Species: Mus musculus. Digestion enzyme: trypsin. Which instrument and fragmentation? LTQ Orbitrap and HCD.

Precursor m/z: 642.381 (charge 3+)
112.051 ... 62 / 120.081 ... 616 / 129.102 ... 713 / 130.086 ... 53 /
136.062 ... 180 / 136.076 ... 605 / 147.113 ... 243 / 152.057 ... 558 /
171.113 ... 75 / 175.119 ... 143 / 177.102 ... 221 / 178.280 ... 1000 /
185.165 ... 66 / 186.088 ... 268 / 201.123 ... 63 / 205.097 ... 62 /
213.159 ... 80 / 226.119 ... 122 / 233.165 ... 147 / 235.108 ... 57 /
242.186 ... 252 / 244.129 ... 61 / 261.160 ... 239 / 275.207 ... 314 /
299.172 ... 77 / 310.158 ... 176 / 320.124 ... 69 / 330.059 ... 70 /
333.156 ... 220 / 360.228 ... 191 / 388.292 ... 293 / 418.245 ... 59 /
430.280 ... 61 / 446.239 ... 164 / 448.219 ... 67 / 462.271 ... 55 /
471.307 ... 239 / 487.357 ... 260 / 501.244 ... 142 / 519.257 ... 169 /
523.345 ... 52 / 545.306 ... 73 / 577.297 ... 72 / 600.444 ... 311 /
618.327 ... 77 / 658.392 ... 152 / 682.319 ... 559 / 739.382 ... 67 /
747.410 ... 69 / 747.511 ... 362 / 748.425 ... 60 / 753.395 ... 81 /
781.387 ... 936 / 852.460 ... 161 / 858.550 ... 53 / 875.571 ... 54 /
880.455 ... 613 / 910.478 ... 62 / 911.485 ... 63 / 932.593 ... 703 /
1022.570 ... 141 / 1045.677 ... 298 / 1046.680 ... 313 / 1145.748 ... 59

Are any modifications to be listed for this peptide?
No, nothing to report.

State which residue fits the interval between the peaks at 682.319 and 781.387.
gap=99.068; residue=valine (V); residue mass=99.068

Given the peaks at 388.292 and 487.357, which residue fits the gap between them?
That is a gap of 99.065, so it matches valine (V) (residue mass 99.068).

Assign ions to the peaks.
{"147.113": "y1+", "275.207": "y2+", "388.292": "y3+", "487.357": "y4+", "600.444": "y5+", "747.511": "y6+", "875.571": "y7+", "932.593": "y8+", "1045.677": "y9+", "523.345": "y9++", "205.097": "b2+", "320.124": "b3+", "448.219": "b4+", "519.257": "b5+", "682.319": "b6+", "781.387": "b7+", "880.455": "b8+", "129.102": "y1-H2O+", "130.086": "y1-NH3+", "858.550": "y7-NH3+", "501.244": "b5-H2O+", "177.102": "a2+", "753.395": "a7+", "852.460": "a8+", "171.113": "internal-LG", "185.165": "internal-VL-CO", "186.088": "internal-GQ", "213.159": "internal-VL", "233.165": "internal-FL-CO", "235.108": "internal-AY", "242.186": "internal-LK", "244.129": "internal-DK", "261.160": "internal-FL", "299.172": "internal-LGQ", "333.156": "internal-GQF", "360.228": "internal-FLV", "446.239": "internal-LGQF", "462.271": "internal-KAYV", "120.081": "imm. F", "136.076": "imm. Y", "1046.680": "y9+ iso1"}

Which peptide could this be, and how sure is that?
GFDKAYVVLGQFLVLKK
ID confidence: confident